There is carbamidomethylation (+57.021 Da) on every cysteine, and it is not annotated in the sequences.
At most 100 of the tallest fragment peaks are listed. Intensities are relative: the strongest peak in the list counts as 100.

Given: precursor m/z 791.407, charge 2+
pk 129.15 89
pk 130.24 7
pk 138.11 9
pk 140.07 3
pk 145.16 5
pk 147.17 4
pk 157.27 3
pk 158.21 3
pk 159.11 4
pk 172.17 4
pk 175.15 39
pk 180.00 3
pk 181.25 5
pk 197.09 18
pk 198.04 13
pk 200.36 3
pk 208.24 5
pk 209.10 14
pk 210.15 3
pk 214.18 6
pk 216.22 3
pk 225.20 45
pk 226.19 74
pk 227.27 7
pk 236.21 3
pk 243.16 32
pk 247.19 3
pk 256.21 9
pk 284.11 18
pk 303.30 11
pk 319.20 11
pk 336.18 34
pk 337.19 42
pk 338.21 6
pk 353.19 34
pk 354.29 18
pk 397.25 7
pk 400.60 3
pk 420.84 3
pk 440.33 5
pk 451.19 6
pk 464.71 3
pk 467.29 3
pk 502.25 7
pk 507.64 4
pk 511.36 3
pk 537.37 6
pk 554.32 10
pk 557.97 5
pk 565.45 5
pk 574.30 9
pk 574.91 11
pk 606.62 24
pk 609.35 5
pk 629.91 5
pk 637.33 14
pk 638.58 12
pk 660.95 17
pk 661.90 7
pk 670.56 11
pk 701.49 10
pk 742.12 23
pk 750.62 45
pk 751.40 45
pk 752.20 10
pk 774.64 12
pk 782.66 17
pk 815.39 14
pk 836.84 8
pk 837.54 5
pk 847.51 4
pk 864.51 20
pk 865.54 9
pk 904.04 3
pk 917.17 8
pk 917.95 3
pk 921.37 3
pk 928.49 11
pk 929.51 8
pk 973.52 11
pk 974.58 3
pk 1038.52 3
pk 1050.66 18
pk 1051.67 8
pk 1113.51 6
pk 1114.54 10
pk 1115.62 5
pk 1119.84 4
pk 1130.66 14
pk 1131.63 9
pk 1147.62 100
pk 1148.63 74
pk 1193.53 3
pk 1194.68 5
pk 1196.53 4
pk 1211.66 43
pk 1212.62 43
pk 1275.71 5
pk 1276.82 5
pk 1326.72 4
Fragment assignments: y1 +R 175.15, y2 +K 303.30, y4 +NH 554.32, y5 +M[Oxidation] 701.49, y6 +N 815.39, y7 +L 928.49, y8 +W 1114.54, y8 2+ 557.97, y9 +P 1211.66, y9 2+ 606.62, y10 2+ +K 670.56, b2 +QN 243.16, y4-NH3 537.37, y9-NH3 1194.68, b2-H2O 225.20, b2-NH3 226.19, b3-H2O 353.19, b4-NH3 451.19, b5-NH3 637.33, b7-NH3 864.51, p-H2O 2+ 782.66, W immonium 159.11, b7-NH3 iso1 865.54, y7 iso1 929.51, y8 iso1 1115.62
Sequences that fit:
1) QNKPWLNM[Oxidation]NHKR (0.99)
Modified residues: oxidation on M8
Intensity explained: 33%
Bonds covered: 9 of 11
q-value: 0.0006
Observed mass: 1580.799 Da

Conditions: The sample is from Flavobacterium sp. 316. Sample conditions: strain: DSM2064 (UW101); treatment: phosphate deplete; dose: 50 µM KH2PO4; medium: Minimal A medium with glucose. Protease used: trypsin. Data acquired on Orbitrap Fusion ETD. Fragment m/z values are accurate only to about 0.5.